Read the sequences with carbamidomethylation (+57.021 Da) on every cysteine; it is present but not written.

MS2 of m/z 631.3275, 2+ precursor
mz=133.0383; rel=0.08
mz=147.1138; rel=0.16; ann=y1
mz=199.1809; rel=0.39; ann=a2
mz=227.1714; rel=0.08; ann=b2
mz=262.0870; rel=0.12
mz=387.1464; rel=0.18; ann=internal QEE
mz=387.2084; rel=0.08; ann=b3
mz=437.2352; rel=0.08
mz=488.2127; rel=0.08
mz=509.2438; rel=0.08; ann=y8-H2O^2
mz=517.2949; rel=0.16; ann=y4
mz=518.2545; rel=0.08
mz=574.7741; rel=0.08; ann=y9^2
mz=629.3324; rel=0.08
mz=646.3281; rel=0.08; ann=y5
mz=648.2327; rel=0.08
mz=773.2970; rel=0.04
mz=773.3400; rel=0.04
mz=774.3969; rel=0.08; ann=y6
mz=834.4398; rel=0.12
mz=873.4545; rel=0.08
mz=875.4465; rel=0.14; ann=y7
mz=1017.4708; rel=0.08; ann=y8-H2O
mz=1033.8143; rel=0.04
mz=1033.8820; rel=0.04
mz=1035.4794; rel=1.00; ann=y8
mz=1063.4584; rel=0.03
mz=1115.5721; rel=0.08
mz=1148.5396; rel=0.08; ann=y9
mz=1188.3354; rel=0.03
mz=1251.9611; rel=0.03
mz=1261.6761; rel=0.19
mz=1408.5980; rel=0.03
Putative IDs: {"LICTQEELQK": "99%"}
Molecular formula: C53H92N14O19S
Theoretical neutral mass: 1260.6384 Da
Bonds covered: 7 of 9
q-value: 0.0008
Source protein: Serine/threonine-protein kinase BLUS1 isoform X1 (LOC101509868, A0A1S3EBQ7)
Neutral mass: 1260.640 Da
Residues whose order the peaks leave open: E7-Q9

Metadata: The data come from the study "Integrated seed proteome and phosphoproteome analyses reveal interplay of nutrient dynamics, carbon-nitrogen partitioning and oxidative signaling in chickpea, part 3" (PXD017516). Sample species: Cicer arietinum. Digestion enzyme: trypsin. The data come from TripleTOF 6600.